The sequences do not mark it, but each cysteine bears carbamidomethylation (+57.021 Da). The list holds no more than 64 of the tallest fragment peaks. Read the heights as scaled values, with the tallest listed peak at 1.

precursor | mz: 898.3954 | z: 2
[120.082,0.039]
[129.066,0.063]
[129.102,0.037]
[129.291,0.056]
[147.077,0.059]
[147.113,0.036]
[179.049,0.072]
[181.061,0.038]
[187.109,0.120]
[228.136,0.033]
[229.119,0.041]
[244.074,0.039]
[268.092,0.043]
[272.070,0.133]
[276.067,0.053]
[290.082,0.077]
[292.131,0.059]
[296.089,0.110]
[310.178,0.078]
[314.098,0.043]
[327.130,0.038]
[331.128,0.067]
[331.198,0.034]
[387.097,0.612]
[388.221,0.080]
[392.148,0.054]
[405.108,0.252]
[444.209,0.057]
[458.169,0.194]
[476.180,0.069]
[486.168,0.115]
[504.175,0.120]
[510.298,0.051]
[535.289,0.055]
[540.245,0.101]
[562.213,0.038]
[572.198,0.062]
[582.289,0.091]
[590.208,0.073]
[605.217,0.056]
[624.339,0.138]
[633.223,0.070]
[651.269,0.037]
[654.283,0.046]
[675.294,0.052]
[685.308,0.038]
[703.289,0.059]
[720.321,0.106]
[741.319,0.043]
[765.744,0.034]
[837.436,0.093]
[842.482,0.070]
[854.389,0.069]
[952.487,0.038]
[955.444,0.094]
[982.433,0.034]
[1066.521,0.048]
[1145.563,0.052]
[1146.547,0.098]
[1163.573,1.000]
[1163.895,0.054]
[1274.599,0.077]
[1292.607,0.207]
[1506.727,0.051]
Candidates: {"ECDVEPNDNVNSIYK": "99%"}
Theoretical neutral mass: 1794.7730 Da | Share of listed intensity explained: 63% | Bond coverage: 11 of 14 | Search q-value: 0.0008 | Species: Danio rerio | Measured neutral mass: 1794.776 Da | Order not shown by the fragments: E1-C2, N9-V10, S12-I13
Fragment annotation: y1 +K (147.113); y2 +Y (310.178); y4 +SI (510.298); y5 +N (624.339); y7 +NV (837.436); y8 +D (952.487); y9 +N (1066.521); y10 +P (1163.573); y10 2+ (582.289); y11 +E (1292.607); y13 +DV (1506.727); b2 +EC (290.082); b3 +D (405.108); b4 +V (504.175); b5 +E (633.223); y1-H2O (129.102); y10-H2O (1145.563); y10-NH3 (1146.547); y11-H2O (1274.599); b2-H2O (272.070); b3-H2O (387.097); b4-H2O (486.168); a4 (476.180); internal VE (229.119); internal CD (276.067); internal PND (327.130); internal PNDNV (540.245); internal PNDNVN (654.283)
Likely also present: GQMRPDAAQPPIFGPSK/2 at m/z 898.96, with y3 (331.198); y4 (388.221); y5 (535.289); b6 (685.308); y8 (842.482); b9 (955.444)

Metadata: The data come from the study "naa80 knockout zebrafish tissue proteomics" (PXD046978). The origin of the sample is Danio rerio. Zebrafish carrying CRISPR knockout alleles of naa80, the actin N-terminal acetyltransferase, were used to test whether Naa80 acetylates actins in vivo. Skeletal muscle, heart and gut from wild-type, heterozygous and homozygous (two allele) adult fish were analysed by shotgun proteomics to read actin N-terminal acetylation status. The sample: material: gut; genotype: wild type. Proteins were digested with trypsin. Recorded with HCD fragmentation (instrument: Orbitrap Exploris 480).